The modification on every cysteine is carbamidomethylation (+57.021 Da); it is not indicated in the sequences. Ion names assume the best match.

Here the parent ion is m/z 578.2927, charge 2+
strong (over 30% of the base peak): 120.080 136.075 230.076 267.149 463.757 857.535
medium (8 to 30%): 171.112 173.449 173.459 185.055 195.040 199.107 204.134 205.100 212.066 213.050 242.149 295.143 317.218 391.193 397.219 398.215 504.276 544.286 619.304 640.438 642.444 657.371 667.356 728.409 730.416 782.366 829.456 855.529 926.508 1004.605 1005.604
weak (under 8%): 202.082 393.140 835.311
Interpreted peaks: y3 (397.219); y4 (544.286); y5 (657.371); y6 (728.409); y7 (829.456); y8 (926.508); y8++ (463.757); b2 (230.076); y2-H2O (242.149); b2-H2O (212.066); b2-NH3 (213.050); a2 (202.082); internal PT-CO (171.112); internal PT (199.107); internal LFH (398.215); internal PTALFH (667.356); imm. F (120.080)
Shortlist:
1. DNPTALFHQL 0.99
Intensity explained: 47% | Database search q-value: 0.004 | Species: Escherichia coli | Measured neutral mass: 1154.571 Da | Peptide ends: one end was not made by the enzyme | Order not shown by the fragments: D1-N2, H8-L10

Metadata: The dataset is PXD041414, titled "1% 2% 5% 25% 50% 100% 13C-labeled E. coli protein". The specimen is from Escherichia coli. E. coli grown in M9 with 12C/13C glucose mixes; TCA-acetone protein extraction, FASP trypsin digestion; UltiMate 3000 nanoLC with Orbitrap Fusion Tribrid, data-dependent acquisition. The sample: material: cells; medium: M9 minimal medium with glucose; extract: TCA-acetone protein extract, FASP tryptic digest; treatment: 13C-glucose labelling; dose: 5% 13C atom abundance. Enzymatic digestion was performed using trypsin. Acquisition: HCD on Orbitrap Fusion.